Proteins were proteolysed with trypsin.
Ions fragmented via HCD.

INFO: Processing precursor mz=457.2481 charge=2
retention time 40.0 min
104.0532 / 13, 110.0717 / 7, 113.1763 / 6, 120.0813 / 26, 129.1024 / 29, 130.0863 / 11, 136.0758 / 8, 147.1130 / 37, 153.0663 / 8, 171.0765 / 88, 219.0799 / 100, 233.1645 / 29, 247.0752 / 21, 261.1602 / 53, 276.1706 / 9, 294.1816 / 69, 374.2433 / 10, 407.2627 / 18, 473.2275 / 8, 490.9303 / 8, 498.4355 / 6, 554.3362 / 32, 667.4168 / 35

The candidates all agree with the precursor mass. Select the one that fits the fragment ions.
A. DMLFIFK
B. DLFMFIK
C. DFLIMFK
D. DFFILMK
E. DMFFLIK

Selected: A, DMLFIFK.

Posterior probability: 0.99
Peak labels: a2 = 219.0799, y2 = 294.1816, int(LF) = 261.1602, y1 = 147.1130, y5 = 667.4168, y4 = 554.3362, int(LF-CO) = 233.1645, y1-H2O = 129.1024, imm. F = 120.0813, b2 = 247.0752, y3 = 407.2627, imm. M = 104.0532, y1-NH3 = 130.0863, int(LFI) = 374.2433, y2-H2O = 276.1706